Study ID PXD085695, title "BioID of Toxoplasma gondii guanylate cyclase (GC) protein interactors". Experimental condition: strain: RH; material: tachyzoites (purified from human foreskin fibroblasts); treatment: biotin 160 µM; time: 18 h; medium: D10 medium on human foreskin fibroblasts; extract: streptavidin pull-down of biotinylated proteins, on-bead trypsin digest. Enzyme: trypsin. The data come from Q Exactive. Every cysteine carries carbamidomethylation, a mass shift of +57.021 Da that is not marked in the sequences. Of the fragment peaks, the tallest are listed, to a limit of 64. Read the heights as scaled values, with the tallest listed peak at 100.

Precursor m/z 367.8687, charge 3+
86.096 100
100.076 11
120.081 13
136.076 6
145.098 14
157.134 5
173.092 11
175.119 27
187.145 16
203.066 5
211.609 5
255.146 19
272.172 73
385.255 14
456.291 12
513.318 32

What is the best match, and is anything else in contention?
ATLDSTGAIPR
ID confidence: 99%

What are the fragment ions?
y(1) 175.119
y(2) 272.172
y(3) 385.255
y(4) 456.291
y(5) 513.318
b(2) 173.092
y(2)-NH3 255.146
a(2) 145.098
DS internal 203.066
L/I immonium 86.096